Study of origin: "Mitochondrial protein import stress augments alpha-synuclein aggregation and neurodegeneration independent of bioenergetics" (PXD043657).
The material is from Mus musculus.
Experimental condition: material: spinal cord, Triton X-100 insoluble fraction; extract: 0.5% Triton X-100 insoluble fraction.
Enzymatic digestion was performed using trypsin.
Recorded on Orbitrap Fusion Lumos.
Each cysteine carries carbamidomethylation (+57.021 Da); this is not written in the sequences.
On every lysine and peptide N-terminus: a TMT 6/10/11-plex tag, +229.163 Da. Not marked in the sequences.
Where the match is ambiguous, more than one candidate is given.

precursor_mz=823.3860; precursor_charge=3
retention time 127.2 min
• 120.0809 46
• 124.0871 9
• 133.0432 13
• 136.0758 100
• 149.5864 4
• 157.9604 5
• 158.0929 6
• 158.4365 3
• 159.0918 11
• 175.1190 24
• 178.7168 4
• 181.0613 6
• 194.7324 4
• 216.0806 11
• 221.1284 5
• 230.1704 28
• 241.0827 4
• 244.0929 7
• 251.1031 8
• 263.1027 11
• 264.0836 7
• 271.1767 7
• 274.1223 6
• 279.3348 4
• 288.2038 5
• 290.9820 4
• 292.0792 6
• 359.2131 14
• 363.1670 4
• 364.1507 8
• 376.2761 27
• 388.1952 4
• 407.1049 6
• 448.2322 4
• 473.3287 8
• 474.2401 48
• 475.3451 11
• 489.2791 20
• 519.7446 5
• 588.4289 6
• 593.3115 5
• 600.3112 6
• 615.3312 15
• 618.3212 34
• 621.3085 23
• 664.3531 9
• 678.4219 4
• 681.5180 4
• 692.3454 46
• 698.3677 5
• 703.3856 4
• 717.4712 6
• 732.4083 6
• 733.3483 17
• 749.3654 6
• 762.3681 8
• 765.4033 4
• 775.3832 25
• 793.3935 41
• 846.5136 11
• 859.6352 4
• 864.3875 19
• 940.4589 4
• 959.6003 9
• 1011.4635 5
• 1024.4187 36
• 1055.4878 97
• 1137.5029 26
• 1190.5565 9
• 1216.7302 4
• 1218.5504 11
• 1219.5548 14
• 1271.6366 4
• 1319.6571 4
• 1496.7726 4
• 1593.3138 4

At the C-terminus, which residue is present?
That is arginine (R).

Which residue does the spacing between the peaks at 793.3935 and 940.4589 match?
Between the peaks lies a gap of 147.0654, matching phenylalanine (F), for which the residue mass is 147.0684.

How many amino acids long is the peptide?
18 amino acid residues.

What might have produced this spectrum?
EDFATFDYILCMDESNLR - 99%

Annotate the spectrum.
136.0758 imm Y; 1055.4878 b7; 474.2401 b2; 692.3454 b4; 120.0809 imm F; 793.3935 b5; 1024.4187 y8; 618.3212 y5; 230.1704 cleaved tag; 1137.5029 y9; 775.3832 b5-H2O; 175.1190 y1; 621.3085 b3; 489.2791 y4; 864.3875 y7; 733.3483 y6; 1219.5548 b8 13C; 359.2131 b1; 133.0432 imm C(cam); 1218.5504 b8; 263.1027 int. DF; 1190.5565 a8; 664.3531 a4; 364.1507 int. TFD; 271.1767 y2-NH3; 264.0836 int. CM-CO; 292.0792 int. CM; 158.0929 y1-NH3; 274.1223 int. LC; 407.1049 int. CMD; 600.3112 y5-H2O; 288.2038 y2; 593.3115 a3; 940.4589 b6; 765.4033 a5

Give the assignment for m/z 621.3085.
m/z 621.3085 is b3: the first 3 residues (EDF), charge 1+.

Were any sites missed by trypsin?
None present.